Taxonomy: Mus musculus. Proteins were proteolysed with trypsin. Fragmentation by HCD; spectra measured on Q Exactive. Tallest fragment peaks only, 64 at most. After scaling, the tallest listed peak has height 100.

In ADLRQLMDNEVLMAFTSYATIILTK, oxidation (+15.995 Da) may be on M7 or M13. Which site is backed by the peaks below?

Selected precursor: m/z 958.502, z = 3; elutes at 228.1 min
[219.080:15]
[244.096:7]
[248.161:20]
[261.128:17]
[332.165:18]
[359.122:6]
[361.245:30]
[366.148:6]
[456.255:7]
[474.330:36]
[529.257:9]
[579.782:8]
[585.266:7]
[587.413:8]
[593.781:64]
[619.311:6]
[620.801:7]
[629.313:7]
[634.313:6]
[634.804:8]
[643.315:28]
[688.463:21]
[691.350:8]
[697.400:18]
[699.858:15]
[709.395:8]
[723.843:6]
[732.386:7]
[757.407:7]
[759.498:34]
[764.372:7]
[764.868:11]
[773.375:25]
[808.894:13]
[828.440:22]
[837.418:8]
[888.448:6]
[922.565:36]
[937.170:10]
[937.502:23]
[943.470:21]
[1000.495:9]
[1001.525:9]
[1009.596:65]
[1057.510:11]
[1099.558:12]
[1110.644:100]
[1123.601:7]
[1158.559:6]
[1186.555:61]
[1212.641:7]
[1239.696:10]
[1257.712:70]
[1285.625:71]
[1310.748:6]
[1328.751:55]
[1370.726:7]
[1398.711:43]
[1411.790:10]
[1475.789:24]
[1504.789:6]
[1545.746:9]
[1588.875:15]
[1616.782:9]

The evidence from b10²⁺ at 593.781, b10 at 1186.555 and b11 at 1285.625 fits M13 and not M7. The modification is located at M13, i.e. ADLRQLMDNEVLM(ox)AFTSYATIILTK.

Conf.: 0.99
Peaks accounted for: {"int. M(ox)A": 219.08, "int. NE": 244.10, "y2": 248.16, "int. LM(ox)": 261.13, "int. LM(ox)A": 332.17, "int. DNE": 359.12, "y3": 361.25, "int. M(ox)AF": 366.15, "b4": 456.26, "y4": 474.33, "b9²⁺": 529.26, "b10-NH3²⁺": 585.27, "y5": 587.41, "b10²⁺": 593.78, "b11-H2O²⁺": 634.31, "b11-NH3²⁺": 634.80, "b11²⁺": 643.32, "y6": 688.46, "b12-NH3²⁺": 691.35, "b6": 697.40, "b12²⁺": 699.86, "y7": 759.50, "b13-H2O²⁺": 764.37, "b13-NH3²⁺": 764.87, "b13²⁺": 773.38, "b14²⁺": 808.89, "b7": 828.44, "y8": 922.57, "parent-CH4SO³⁺": 937.17, "parent-CH4SO³⁺+i": 937.50, "b8": 943.47, "y9": 1009.60, "b9": 1057.51, "y10": 1110.64, "a10": 1158.56, "b10": 1186.56, "y11-H2O": 1239.70, "y11": 1257.71, "b11": 1285.63, "y12-H2O": 1310.75, "y12": 1328.75, "b12": 1398.71, "y13-CH4SO": 1411.79, "y13": 1475.79, "b13": 1545.75, "y14": 1588.88, "b14": 1616.78}